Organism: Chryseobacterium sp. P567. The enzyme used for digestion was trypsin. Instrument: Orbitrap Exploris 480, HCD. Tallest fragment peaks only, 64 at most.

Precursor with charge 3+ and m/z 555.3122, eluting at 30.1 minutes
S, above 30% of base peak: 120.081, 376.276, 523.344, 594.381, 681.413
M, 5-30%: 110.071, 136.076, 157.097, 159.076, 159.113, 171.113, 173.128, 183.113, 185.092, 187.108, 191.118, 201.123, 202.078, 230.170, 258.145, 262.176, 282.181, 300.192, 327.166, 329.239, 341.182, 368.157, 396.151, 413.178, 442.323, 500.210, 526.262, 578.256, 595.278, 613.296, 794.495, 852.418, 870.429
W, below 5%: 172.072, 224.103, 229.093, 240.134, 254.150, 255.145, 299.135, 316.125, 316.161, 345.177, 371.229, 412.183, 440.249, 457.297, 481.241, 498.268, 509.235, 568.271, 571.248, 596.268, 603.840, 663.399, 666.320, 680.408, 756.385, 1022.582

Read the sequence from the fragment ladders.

The neutral mass calculated from the precursor m/z 555.3122 and charge 3+ is 1662.915 Da.

y series from the C-terminal end, starting value H2O + H+ (19.018):
y1 376.276: +357.258 = K(+229.16)
y2 523.344: +147.068 = F
y3 594.381: +71.037 = A
y4 681.413: +87.032 = S
y5 794.495: +113.082 = L/I
y ion 1022.582: +228.087 = a gap (could be M + P, or N + N, in either order)
MH+ exceeds the last y ion by 641.34, corresponding to an unresolved gap

b series | from N-terminus | start H+ (1.007):
b2 201.123: +200.116 = a gap (could be L/I + S, or T + V, in either order)
b3 300.192: +99.069 = V
b4 371.229: +71.037 = A
b ion 756.385: +385.156 = an unresolved gap
b ion 870.429: +114.044 = N

From b 371.229, y 1022.582 and the neutral mass: 271.12 = a gap (could be D + R, in either order)
From b 756.385, y 1022.582 and the neutral mass: 114.04 = a mass that would fit N, or G + G

So far the sequence reads {200.116}VA{271.12}{114.04}NLSAFK[+229.1629], with masses in place of the unread parts. L stands for leucine or isoleucine, which have the same mass.

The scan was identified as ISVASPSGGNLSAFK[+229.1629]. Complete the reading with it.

IS accounts for the 200.116 gap (calc. 200.116).
SPS accounts for the 271.12 gap (calc. 271.117).
GG accounts for the 114.04 gap (calc. 114.043).
Total: 1662.914 Da calculated, 1662.915 Da from the precursor.

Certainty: confident, 99%
Ions assigned:
  376.276 y(1)
  523.344 y(2)
  262.176 y(2)^2+
  594.381 y(3)
  681.413 y(4)
  794.495 y(5)
  1022.582 y(8)
  603.840 y(10)^2+
  201.123 b(2)
  300.192 b(3)
  371.229 b(4)
  756.385 b(9)
  870.429 b(10)
  663.399 y(4)-H2O
  183.113 b(2)-H2O
  282.181 b(3)-H2O
  440.249 b(5)-H2O
  852.418 b(10)-H2O
  173.128 a(2)
  157.097 internal-SP-CO
  159.076 internal-AS
  159.113 internal-SV-CO
  171.113 internal-VA
  172.072 internal-GN
  185.092 internal-SP
  187.108 internal-SV
  229.093 internal-GGN
  240.134 internal-SVA-H2O
  258.145 internal-SVA
  299.135 internal-PSGG
  316.125 internal-SGGN
  345.177 internal-SVAS
  413.178 internal-PSGGN
  526.262 internal-PSGGNL
  120.081 Imm-F
  230.170 intact tag